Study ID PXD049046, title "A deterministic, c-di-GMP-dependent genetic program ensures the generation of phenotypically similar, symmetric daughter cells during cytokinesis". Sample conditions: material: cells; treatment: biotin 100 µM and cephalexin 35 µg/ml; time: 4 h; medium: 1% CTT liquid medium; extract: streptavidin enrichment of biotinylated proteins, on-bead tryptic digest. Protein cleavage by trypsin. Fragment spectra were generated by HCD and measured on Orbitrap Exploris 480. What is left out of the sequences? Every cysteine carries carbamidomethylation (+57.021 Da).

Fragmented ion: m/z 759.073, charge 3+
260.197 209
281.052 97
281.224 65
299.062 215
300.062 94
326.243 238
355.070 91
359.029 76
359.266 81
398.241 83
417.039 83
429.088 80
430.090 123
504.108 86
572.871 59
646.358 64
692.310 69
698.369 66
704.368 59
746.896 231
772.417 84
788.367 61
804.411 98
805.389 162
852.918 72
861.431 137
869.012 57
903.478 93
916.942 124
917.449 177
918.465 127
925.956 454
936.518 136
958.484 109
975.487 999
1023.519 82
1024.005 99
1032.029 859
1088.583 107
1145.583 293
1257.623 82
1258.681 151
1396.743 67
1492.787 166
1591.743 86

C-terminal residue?
It is lysine (K).

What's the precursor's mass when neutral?
In daltons, 2274.197, from (m/z − 1.00728) × 3.

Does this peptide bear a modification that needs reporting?
Negative.

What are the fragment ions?
y2 +LK at 260.197, y3 +V at 359.266, y6 +YSY at 772.417, y9 +IEM at 1145.583, y10 +I at 1258.681, y11++ +H at 698.369, y12 +P at 1492.787, y12++ at 746.896, y14++ +DN at 861.431, y15++ +E at 925.956, y16++ +V at 975.487, y17++ +I at 1032.029, b3 +VLI at 326.243, y14-NH3++ at 852.918, y15-H2O++ at 916.942, y15-NH3++ at 917.449, y17-NH3++ at 1023.519

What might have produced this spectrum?
VLIVEDNPHIIEMYSYVLK (very high)

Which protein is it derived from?
Response regulator (BHS09_05580, A0AAE6KQW3), residues 123 to 141 (not unique: other genes encoding it, 1).

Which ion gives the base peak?
Ion: y16++. m/z: 975.487. Corresponds to the last 16 residues (VEDNPHIIEMYSYVLK), charge 2+.

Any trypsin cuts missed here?
No missed cleavages.